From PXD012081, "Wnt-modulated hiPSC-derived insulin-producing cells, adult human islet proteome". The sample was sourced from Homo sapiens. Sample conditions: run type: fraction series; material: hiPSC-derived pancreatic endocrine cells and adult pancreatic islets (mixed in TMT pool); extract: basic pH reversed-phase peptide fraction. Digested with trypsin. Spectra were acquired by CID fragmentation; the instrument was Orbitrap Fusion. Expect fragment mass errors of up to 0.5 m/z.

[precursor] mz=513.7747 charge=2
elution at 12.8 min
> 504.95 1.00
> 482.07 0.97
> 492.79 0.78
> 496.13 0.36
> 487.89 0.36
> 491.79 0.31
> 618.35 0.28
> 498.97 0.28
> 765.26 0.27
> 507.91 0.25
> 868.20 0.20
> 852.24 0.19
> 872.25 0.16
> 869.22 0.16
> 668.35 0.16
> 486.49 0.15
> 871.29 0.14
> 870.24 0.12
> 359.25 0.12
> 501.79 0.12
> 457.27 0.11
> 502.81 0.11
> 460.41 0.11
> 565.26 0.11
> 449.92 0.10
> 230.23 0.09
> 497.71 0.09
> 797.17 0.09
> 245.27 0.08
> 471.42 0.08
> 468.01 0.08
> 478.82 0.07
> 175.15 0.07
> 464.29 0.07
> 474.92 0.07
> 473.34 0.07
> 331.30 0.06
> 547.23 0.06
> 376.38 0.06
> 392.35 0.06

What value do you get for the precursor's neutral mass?
(m/z − 1.00728) × 2 = 1025.535 Da.

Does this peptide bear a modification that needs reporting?
Yes, this peptide has a TMT 6/10/11-plex tag on the N-terminus.

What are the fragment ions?
175.15	y1
331.30	a1
359.25	b1
392.35	y3-NH3
504.95	p-H2O^2+
547.23	b3
618.35	b4
668.35	y6
765.26	b5

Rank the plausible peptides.
[TMT6plex]-ESTAFSR, highly likely

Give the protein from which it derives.
DNA repair protein complementing XP-C cells (XPC, Q01831), residues 149 to 155.